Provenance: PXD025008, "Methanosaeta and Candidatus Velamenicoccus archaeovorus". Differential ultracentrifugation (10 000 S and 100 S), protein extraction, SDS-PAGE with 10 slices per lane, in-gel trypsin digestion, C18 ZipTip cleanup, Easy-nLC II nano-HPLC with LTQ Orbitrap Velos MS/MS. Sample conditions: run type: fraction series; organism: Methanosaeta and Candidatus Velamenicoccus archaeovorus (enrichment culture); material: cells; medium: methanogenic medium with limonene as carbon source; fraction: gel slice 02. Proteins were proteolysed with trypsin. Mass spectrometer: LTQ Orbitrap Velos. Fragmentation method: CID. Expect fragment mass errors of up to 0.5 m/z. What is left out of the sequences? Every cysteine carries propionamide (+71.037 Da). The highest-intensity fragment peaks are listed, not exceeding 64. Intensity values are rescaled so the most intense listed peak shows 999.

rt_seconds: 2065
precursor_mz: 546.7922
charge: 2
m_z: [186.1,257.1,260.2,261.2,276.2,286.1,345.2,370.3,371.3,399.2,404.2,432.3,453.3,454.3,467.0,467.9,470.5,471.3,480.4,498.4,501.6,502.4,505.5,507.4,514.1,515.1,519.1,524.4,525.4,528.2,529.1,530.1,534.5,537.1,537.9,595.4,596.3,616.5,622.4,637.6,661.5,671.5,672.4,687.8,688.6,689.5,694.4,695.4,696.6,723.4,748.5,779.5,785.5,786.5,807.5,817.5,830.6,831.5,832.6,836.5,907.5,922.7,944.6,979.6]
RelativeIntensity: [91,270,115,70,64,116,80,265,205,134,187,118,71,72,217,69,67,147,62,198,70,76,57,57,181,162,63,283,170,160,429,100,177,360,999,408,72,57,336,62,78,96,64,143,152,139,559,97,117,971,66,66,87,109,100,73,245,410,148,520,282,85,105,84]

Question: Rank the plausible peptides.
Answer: NAALTAFGATR
Confidence: almost certain
Alternative assignments: none in contention

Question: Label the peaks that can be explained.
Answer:
| m/z | ion |
|---|---|
| 404.2 | y4 |
| 622.4 | y6 |
| 723.4 | y7 |
| 836.5 | y8 |
| 907.5 | y9 |
| 186.1 | b2 |
| 257.1 | b3 |
| 370.3 | b4 |
| 471.3 | b5 |
| 817.5 | b9 |
| 453.3 | b5-H2O |
| 524.4 | b6-H2O |
| 671.5 | b7-H2O |
| 537.9 | parent-H2O 2+ |

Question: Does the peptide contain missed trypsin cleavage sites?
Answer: The peptide contains none.

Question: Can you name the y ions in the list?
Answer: y4, y6, y7, y8 and y9.

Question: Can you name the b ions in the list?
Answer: b2, b3, b4, b5 and b9.